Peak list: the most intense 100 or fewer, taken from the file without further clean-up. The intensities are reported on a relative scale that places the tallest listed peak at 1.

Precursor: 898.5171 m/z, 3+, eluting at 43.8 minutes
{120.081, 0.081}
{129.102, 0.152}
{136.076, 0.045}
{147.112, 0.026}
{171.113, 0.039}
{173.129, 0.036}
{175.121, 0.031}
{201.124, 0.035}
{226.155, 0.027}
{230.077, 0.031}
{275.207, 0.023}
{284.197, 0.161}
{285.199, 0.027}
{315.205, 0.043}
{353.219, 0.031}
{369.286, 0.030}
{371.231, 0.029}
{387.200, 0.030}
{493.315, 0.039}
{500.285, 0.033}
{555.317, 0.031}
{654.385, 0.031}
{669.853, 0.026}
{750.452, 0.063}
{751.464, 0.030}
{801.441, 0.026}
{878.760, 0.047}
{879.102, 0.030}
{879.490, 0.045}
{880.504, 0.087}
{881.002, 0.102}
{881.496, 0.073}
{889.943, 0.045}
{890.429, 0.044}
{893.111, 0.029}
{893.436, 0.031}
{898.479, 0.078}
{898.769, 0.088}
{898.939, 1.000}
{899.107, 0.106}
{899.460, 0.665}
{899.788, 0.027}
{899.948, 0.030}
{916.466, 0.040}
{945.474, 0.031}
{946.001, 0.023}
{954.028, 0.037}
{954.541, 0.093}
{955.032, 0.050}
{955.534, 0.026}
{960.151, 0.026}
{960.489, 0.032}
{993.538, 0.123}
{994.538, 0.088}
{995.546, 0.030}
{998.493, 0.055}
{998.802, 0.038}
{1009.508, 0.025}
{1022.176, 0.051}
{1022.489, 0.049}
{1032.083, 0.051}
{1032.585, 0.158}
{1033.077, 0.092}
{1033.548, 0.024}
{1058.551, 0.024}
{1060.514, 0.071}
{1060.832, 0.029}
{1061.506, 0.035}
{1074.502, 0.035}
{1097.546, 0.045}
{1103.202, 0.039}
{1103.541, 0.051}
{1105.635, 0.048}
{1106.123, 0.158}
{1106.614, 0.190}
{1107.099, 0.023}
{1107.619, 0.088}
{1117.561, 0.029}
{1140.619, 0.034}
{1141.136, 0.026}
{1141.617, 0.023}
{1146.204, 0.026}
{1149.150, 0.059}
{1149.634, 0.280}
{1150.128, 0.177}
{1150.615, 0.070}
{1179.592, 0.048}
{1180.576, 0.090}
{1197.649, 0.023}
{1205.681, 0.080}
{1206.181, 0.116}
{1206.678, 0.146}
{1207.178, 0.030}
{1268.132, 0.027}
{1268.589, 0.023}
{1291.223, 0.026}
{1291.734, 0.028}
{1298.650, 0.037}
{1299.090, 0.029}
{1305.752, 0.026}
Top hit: LGILSFGVFPKETVVLNEGSIFAKK (99%)
Molecular formula: C128H205N29O34
Share of listed intensity explained: 19%
From protein: Glycoside hydrolase family 95 (Amuc_0186, B2UM81)
Position in protein: 51-75
Precursor neutral mass: 2692.529 Da
Stretches of unproven order: L1-G2, L4-F6, G7-V8, P10-V14, V15-L16, G19-I21, F22-A23
Identified fragments: {"120.081": "imm F", "129.102": "y1-H2O", "147.112": "y1", "171.113": "b2", "275.207": "y2", "284.197": "b3", "285.199": "b3 isotope", "371.231": "int(GILS)", "493.315": "y4", "555.317": "int(PKETV)", "654.385": "int(PKETVV)", "750.452": "y7", "879.490": "y8", "880.504": "y16++", "881.002": "y16++ isotope", "954.028": "y17++", "993.538": "y9", "994.538": "y9 isotope", "995.546": "y9 2nd isotope", "1032.083": "y19++", "1140.619": "y21-NH3++", "1205.681": "y11"}

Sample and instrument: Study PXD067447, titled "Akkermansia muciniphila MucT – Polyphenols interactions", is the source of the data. The sample originates from Akkermansia muciniphila ATCC BAA-835. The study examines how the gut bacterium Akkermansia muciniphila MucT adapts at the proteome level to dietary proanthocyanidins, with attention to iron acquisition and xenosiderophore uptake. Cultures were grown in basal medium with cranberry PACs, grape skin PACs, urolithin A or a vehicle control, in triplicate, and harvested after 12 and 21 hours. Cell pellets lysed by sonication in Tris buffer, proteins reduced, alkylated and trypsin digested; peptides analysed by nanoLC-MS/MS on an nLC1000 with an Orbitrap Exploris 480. Protease: trypsin. Acquisition: HCD on Orbitrap Exploris 480.